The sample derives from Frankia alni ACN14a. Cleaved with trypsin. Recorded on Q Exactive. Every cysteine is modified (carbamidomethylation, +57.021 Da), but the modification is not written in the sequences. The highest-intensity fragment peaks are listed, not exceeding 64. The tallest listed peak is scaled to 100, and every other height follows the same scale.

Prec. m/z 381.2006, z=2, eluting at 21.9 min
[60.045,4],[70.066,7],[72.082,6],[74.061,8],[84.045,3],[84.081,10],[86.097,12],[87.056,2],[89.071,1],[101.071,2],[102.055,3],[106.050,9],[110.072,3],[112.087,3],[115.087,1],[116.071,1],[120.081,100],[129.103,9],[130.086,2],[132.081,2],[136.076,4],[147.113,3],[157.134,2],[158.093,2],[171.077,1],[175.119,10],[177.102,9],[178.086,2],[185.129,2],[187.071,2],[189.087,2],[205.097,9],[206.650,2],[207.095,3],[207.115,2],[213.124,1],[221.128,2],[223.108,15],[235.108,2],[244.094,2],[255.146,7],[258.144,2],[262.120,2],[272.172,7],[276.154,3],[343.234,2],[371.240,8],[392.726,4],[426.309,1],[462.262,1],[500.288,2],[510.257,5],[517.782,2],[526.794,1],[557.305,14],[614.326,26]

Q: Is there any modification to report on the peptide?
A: No, none to report.

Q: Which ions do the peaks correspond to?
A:
175.119: y_1
272.172: y_2
371.240: y_3
500.288: y_4
557.305: y_5
614.326: y_6
205.097: b_2
262.120: b_3
158.093: y_1-NH3
255.146: y_2-NH3
177.102: a_2
187.071: int. GE
244.094: int. GGE
70.066: P immonium
72.082: V immonium
84.045: E-H2O immonium
102.055: E immonium
112.087: R-NH3 immonium
120.081: F immonium

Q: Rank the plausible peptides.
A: FGGEVPR [99%]

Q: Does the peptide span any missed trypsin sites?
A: Missed cleavages: none.

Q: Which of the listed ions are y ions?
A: y1, y2, y3, y4, y5 and y6.

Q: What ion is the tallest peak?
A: The signal at m/z 120.081 corresponds to F immonium, namely the immonium ion of phenylalanine.